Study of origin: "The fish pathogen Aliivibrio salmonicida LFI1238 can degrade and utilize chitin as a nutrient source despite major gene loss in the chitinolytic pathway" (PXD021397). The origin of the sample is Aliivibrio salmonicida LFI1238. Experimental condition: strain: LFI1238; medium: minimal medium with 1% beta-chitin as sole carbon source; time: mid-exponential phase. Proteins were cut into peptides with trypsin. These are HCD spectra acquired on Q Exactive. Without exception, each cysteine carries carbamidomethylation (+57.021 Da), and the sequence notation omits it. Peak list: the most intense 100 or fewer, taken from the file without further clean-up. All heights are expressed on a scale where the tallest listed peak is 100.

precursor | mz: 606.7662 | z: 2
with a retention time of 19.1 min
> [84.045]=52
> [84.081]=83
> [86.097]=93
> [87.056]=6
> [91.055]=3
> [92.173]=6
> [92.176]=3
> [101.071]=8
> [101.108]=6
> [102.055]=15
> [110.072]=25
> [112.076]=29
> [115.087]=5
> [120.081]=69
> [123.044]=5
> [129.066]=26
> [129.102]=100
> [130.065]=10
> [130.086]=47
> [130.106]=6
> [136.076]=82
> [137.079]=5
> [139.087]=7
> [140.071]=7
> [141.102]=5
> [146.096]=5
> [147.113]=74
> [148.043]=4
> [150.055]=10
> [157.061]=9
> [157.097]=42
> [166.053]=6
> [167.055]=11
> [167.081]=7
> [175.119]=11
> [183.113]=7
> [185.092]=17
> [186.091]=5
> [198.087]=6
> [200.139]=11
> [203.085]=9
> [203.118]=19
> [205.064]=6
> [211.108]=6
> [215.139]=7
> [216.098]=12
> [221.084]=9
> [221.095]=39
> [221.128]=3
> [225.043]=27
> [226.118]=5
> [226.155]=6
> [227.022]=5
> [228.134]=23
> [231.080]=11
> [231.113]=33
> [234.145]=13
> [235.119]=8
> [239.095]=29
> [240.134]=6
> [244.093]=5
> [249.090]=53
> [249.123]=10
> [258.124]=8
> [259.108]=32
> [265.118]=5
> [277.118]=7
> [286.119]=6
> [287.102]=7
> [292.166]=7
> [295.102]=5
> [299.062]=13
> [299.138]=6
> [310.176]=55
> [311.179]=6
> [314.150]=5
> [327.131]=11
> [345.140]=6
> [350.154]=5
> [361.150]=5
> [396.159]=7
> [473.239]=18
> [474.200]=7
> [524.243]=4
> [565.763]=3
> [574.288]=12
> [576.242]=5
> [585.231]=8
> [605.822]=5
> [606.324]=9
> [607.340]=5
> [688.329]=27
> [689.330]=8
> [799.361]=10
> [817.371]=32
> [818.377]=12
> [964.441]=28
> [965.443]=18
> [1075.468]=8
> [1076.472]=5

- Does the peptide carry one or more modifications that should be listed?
  Yes. What should be reported: oxidation on M1.

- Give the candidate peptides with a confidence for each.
  1. M[Oxidation]TFENTYYK, probability 0.99

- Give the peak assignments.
  84.045 = Imm-E-H2O, 84.081 = Imm-K-NH3, 87.056 = Imm-N, 101.108 = Imm-K, 102.055 = Imm-E, 120.081 = Imm-F, 129.102 = y1-H2O, 130.086 = y1-NH3, 130.106 = y1-H2O isotope, 136.076 = Imm-Y, 137.079 = Imm-Y isotope, 147.113 = y1, 185.092 = b2-CH4SO, 221.095 = a2, 231.080 = b2-H2O, 249.090 = b2, 292.166 = y2-H2O, 310.176 = y2, 311.179 = y2 isotope, 327.131 = internal ENT-H2O, 345.140 = internal ENT, 396.159 = b3, 473.239 = y3, 524.243 = y8-H2O(2+), 574.288 = y4, 688.329 = y5, 689.330 = y5 isotope, 799.361 = y6-H2O, 817.371 = y6, 818.377 = y6 isotope, 964.441 = y7, 965.443 = y7 isotope

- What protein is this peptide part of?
  TonB-dependent iron-siderophore receptor (VSAL_I0137, B6EP95), residues 390 to 398.

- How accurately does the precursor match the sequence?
  The expected m/z is 606.7657, making the error +0.8 ppm.

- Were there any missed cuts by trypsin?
  Zero missed sites.